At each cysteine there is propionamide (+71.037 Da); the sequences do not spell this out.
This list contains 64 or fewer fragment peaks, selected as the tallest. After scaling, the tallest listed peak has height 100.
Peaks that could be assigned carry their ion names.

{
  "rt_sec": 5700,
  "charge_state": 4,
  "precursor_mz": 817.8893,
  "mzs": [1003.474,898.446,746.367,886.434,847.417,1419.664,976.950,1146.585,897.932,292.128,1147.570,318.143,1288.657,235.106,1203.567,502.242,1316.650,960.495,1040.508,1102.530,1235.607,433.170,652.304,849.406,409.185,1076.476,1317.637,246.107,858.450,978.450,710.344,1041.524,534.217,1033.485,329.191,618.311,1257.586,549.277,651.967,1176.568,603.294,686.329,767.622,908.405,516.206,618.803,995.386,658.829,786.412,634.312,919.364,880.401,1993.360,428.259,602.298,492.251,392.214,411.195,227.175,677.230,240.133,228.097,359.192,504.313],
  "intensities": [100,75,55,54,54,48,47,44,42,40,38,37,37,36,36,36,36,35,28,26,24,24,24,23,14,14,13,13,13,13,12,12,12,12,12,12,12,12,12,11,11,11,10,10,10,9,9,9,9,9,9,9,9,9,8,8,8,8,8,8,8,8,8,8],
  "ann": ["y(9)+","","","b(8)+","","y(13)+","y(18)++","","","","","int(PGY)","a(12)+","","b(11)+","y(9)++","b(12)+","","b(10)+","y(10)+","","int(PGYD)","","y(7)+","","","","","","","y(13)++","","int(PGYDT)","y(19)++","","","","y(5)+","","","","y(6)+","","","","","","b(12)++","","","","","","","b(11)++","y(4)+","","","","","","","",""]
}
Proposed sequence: SRPVPGYEPGYIPGYDTPGYVPGYHGPGYR [good, 90%]
Monoisotopic mass: 3267.5414 Da
Precursor error: -4.1 ppm
Backbone bonds with an ion: 11 of 29
Protein match: Contactin-associated protein 1 (CNTNAP1, P78357)
Residues: 1029-1058
Species: Homo sapiens
Measured neutral mass: 3267.528 Da
Specificity: one end was not made by the enzyme
Order not fixed by the main ion series: S1-E8, P9-G10, P13-T17, P18-Y20, P22-G23, P27-R30

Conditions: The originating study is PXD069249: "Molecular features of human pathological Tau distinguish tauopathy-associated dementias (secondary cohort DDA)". This sample is of Homo sapiens origin. The sample: material: brain tissue, Brodmann area 39; extract: sarkosyl-insoluble fraction; clinical group: corticobasal degeneration. Proteolysis: trypsin. Instrument and fragmentation method: Q Exactive HF, HCD.